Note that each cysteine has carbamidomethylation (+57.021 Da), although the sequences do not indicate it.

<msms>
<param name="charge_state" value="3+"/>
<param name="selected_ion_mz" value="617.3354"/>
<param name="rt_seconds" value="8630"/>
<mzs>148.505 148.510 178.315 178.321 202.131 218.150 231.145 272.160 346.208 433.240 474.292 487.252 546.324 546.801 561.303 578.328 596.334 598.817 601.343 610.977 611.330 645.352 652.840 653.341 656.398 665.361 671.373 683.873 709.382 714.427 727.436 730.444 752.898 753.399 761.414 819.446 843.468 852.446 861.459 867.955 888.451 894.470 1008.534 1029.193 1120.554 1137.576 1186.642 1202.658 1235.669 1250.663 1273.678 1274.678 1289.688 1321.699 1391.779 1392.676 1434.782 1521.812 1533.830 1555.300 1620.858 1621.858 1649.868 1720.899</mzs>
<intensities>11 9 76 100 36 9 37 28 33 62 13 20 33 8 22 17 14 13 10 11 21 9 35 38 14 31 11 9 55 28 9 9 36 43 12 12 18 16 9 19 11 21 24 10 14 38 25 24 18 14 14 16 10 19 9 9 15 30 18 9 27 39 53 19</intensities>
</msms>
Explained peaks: 218.150: y2; 346.208: y3; 433.240: y4; 546.324: y5; 730.444: y7; 1202.658: y11; 1289.688: y12; 645.352: y12++; 202.131: z2; 601.343: z6; 714.427: z7; 843.468: z8; 1186.642: z11; 1273.678: z12; 1533.830: z14; 1620.858: z15; 867.955: z16++; 561.303: b5; 761.414: b7; 1120.554: b10; 231.145: c2; 578.328: c5; 665.361: c6; 1008.534: c9; 1137.576: c10; 1250.663: c11; 1321.699: c12; 1434.782: c13; 1521.812: c14; 1649.868: c15; 1720.899: c16; 1274.678: z12+H; 1621.858: z15+H; 611.330: p-H2O+++; 272.160: int ALS
Sequence: VNSFISLTEELALSQAK
Match confidence: 99%
Modifications: none | Molecular formula: C82H136N20O28 | Error: +0.6 ppm | Explained intensity: 56% | Observed mass: 1848.984 Da | Order not fixed by the main ion series: F4-I5, T8-E9

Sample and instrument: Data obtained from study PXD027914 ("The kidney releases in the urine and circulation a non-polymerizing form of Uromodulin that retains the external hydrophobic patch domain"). Sample details: organism: Homo sapiens; method: Orbitrap Fusion Lumos, trypsin digest, EThcD. Enzyme: trypsin. Fragmentation was done with EThcD.